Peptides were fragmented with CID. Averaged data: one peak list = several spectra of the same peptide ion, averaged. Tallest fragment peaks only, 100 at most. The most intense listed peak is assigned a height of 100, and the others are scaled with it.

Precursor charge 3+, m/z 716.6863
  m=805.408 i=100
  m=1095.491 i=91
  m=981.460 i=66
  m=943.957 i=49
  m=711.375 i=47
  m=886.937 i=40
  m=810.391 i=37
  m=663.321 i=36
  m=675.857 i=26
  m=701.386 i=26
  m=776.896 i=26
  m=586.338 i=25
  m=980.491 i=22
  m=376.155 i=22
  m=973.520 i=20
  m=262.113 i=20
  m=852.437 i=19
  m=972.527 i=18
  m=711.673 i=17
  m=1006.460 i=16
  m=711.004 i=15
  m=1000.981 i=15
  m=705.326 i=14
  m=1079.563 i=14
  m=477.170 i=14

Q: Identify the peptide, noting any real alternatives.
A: FNNYGMASALVQHEWRPK
Assignment confidence: firm, 99%

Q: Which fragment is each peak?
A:
y4 586.338
y6 852.437
y7 980.491
y8 1079.563
y11²⁺ 675.857
y12²⁺ 711.375
y13²⁺ 776.896
y14²⁺ 805.408
y15²⁺ 886.937
y16²⁺ 943.957
y17²⁺ 1000.981
b2 262.113
b3 376.155
precursor-NH3³⁺ 711.004

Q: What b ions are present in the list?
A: b2 and b3.

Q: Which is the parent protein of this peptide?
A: Outer plastidial membrane protein porin (POR1, P42057), residues 232 to 249.

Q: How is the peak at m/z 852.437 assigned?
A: The peak at m/z 852.437 comes from y6, that is, the last 6 residues (HEWRPK), charge 1+.